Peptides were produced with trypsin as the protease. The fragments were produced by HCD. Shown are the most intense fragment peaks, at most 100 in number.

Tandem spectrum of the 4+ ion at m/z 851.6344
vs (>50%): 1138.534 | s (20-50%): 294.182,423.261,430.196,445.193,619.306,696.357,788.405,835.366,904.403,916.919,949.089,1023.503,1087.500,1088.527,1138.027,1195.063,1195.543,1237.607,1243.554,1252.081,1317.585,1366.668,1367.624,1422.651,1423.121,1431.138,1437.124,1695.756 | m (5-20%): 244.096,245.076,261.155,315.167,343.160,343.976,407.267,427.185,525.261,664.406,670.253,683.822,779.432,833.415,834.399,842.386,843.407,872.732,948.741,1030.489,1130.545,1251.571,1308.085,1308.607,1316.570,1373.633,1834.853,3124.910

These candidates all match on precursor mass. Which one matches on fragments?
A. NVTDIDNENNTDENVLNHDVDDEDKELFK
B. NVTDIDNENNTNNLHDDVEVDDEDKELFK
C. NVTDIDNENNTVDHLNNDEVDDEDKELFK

The answer is B, NVTDIDNENNTNNLHDDVEVDDEDKELFK. Matched b and y ions by option: 17 for A, 21 for B and 18 for C.

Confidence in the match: 0.99
Fragment ions:
- 1138.53: y9
- 1087.50: y18²⁺
- 1023.50: y8
- 294.18: y2
- 1138.03: y19²⁺
- 1237.61: y10
- 430.20: b4
- 916.92: y15²⁺
- 1195.06: y20²⁺
- 1366.67: y11
- 1252.08: y21²⁺
- 619.31: y10²⁺
- 445.19: int TDID
- 1431.14: y24²⁺
- 1243.55: y21-NH3²⁺
- 1695.76: y14
- 1030.49: y17²⁺
- 245.08: int DE
- 1308.09: y22-NH3²⁺
- 683.82: y11²⁺
- 664.41: y5
- 779.43: y6
- 244.10: int NE
- 315.17: b3
- 1373.63: y23²⁺
- 1316.57: y22²⁺
- 525.26: b5-H2O
- 407.27: y3